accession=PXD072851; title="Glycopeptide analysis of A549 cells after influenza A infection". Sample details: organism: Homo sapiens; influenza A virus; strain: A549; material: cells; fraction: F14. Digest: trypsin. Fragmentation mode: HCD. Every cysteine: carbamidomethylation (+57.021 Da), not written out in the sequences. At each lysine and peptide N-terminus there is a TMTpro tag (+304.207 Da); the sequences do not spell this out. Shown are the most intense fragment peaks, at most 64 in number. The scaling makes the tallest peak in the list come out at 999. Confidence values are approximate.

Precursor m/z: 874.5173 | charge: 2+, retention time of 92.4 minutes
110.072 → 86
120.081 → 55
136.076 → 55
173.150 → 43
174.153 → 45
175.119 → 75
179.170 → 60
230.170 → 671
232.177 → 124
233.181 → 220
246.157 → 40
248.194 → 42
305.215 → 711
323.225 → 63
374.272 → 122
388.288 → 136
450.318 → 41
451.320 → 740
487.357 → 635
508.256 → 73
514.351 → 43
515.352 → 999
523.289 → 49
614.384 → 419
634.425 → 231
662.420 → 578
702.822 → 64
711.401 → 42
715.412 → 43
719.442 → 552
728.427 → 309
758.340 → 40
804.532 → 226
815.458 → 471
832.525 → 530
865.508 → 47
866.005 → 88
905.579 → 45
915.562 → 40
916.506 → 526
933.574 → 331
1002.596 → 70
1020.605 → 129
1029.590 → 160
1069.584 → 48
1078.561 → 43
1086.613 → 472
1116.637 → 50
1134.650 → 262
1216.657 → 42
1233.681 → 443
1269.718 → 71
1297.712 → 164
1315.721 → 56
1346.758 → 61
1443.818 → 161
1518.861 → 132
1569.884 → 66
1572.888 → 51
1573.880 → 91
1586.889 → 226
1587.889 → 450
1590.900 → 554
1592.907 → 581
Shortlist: {"PIFGLTSNYK": "99%"}
Elemental formula: C70[13C]14H132N14[15N]4O21; Calculated mass: 1747.0166 Da; Intensity explained: 69%; Bonds covered: 9 of 9; From protein: Protein IWS1 homolog (IWS1, Q96ST2); Species: Homo sapiens
Fragment assignments:
120.08	immonium F
136.08	immonium Y
305.22	intact tag
374.27	a1
451.32	y1
487.36	a2
515.35	b2
614.38	y2
634.43	a3
662.42	b3
711.40	y3-NH3
719.44	b4
728.43	y3
804.53	a5
815.46	y4
832.53	b5
865.51	prec-H2O++
866.01	prec-NH3++
905.58	a6
915.56	b6-H2O
916.51	y5
933.57	b6
1002.60	b7-H2O
1020.61	b7
1029.59	y6
1069.58	y7-NH3
1086.61	y7
1116.64	b8-H2O
1134.65	b8
1216.66	y8-NH3
1233.68	y8
1269.72	a9
1297.71	b9
1346.76	y9